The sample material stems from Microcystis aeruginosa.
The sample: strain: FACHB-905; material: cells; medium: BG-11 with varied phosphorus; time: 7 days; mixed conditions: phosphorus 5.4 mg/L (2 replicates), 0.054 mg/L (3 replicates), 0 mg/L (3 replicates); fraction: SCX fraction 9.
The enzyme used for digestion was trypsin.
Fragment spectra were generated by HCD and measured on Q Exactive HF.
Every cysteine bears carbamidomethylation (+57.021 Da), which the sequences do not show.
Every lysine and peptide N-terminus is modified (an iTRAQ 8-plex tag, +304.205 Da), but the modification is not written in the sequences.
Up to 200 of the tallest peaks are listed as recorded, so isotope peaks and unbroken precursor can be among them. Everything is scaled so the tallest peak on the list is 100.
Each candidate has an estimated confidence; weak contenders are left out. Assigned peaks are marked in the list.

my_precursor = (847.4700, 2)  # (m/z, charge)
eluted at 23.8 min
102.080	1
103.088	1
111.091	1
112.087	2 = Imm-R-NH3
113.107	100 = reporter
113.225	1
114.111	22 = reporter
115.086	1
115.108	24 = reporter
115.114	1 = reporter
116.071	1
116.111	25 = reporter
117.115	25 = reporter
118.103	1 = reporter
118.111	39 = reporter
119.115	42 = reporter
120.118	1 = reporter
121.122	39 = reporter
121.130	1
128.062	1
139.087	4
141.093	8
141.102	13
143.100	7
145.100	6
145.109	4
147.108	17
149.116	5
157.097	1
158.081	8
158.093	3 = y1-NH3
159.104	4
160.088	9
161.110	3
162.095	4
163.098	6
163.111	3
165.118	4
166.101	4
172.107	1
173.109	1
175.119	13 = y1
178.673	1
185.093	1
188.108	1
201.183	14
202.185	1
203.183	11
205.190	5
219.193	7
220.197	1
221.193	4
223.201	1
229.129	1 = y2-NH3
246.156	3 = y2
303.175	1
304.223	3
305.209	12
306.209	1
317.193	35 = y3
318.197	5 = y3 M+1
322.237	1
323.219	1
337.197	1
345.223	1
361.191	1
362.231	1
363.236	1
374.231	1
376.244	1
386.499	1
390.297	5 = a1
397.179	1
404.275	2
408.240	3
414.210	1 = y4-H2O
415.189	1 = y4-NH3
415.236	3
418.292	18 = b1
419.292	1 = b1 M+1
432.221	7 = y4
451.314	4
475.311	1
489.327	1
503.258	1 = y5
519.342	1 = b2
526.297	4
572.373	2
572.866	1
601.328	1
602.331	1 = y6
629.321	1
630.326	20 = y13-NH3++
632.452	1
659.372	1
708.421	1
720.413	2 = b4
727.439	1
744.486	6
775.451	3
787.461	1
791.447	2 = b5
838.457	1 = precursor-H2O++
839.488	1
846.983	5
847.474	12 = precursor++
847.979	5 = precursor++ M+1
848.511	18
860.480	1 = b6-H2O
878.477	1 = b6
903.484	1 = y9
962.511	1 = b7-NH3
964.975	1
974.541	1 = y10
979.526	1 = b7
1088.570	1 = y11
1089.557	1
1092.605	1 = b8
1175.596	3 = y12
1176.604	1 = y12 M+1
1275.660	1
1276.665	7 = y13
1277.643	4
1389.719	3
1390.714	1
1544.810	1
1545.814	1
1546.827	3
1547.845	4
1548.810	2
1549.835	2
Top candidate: ITSNASTIVAN(deam)AAR
Probability correct: 99%
Modified residues: deamidation on N11 | Precursor mass error: -3.5 ppm | Explained intensity: 63% | Backbone bonds with an ion: 13 of 13 | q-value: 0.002 | Protein: Phycocyanin beta subunit (cpcB1, B0JHB5) | Species: Microcystis aeruginosa | Order taken from the database: none